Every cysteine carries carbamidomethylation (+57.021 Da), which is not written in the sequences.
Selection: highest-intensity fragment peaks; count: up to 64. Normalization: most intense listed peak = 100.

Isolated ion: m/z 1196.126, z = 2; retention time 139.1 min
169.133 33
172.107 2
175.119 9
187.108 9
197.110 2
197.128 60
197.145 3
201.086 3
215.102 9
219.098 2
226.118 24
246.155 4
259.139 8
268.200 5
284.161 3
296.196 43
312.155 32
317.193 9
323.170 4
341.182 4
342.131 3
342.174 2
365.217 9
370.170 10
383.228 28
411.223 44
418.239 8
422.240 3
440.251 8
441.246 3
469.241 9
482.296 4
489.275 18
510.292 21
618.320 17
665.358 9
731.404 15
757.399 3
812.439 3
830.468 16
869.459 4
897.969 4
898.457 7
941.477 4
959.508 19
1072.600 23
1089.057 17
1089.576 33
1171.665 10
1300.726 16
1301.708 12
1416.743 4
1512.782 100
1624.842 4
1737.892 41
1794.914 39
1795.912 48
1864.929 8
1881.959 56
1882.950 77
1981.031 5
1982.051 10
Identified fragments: y1 +R at 175.119, y2 +A at 246.155, y3 +A at 317.193, y4 +T at 418.239, y5 +A at 489.275, y6 +E at 618.320, y7 +I at 731.404, y8 +V at 830.468, y9 +E at 959.508, y10 +L at 1072.600, y11 +V at 1171.665, y12 +E at 1300.726, y14 +PD at 1512.782, y16 +PQ at 1737.892, y16(2+) at 869.459, y17 +G at 1794.914, y17(2+) at 897.969, y18 +S at 1881.959, y18(2+) at 941.477, y19 +V at 1981.031, y21(2+) +PV at 1089.057, b2 +DV at 215.102, b3 +P at 312.155, b4 +V at 411.223, b5 +V at 510.292, y18-NH3 at 1864.929, a2 at 187.108, a3 at 284.161, a4 at 383.228, a5 at 482.296, internal VP-CO at 169.133, internal VP at 197.128, internal EA at 201.086, internal PQ at 226.118, internal VPV at 296.196, internal PQP at 323.170, internal VSGP at 341.182, internal PDE at 342.131, internal SGPQ at 370.170, internal PVVSG at 440.251, y17 isotope at 1795.912, y18 isotope at 1882.950, y19 isotope at 1982.051
Ranked matches: {"DVPVVSGPQPDEVLEVIEATAAR": "confident"}
Monoisotopic mass: 2390.2329 Da | Backbone bonds with an ion: 19 of 22 | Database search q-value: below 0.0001 | Protein: Dihydrofolate synthase/folylpolyglutamate synthase (folC, Q5LLV3) | Position in protein: 190-212 | Organism: Ruegeria pomeroyi | Measured neutral mass: 2390.237 Da

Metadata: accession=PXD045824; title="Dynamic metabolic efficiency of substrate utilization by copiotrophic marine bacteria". Species listed for the study: Alteromonas macleodii and Ruegeria pomeroyi DSS-3. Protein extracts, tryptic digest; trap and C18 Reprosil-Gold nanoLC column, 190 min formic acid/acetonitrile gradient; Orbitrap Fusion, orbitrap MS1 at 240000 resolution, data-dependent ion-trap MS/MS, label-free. Recorded for this sample: strain: DSS-3; material: cells; medium: acetate. The peptides come from proteins digested with trypsin. Instrument = Orbitrap Fusion.